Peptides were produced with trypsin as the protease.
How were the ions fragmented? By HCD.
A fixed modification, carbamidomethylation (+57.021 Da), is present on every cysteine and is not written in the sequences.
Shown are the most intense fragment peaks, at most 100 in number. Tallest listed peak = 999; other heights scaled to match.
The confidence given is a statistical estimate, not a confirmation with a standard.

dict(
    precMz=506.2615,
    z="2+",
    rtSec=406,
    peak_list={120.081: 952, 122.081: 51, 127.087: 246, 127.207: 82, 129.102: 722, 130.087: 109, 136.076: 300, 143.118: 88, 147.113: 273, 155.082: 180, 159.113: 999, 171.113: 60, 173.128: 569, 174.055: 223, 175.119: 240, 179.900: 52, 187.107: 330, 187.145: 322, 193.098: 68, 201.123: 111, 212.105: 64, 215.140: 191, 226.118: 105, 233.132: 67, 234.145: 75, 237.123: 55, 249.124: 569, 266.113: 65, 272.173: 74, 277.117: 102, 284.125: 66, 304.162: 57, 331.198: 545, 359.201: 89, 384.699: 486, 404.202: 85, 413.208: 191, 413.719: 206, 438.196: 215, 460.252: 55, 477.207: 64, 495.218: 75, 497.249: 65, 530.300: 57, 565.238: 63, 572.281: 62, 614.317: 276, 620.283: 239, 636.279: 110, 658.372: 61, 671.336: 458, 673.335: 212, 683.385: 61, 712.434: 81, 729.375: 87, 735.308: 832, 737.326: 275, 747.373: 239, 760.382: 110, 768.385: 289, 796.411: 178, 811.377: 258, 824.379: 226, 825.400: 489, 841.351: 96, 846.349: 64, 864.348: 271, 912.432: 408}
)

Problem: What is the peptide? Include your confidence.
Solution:
* VSGPGPADPSK, 99%

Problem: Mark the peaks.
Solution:
mz,ion
147.11,y1
234.15,y2
331.20,y3
614.32,y6
671.34,y7
768.39,y8
384.70,y8 2+
413.21,y9 2+
912.43,y10
187.11,b2
129.10,y1-H2O
130.09,y1-NH3
404.20,y9-H2O 2+
226.12,b3-H2O
159.11,a2
497.25,precursor-H2O 2+
212.11,GPG internal
284.13,PAD internal
438.20,PGPAD internal

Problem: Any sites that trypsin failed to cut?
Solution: The peptide contains none.

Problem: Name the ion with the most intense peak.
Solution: The peak at m/z 159.113 is assigned to a2, which represents the first 2 residues (VS), charge 1+, minus CO.

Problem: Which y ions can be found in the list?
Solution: y1, y2, y3, y6, y7, y8, y9 and y10.

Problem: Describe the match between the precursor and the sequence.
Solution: The theoretical m/z is 506.2589, which gives an error of +5.1 ppm.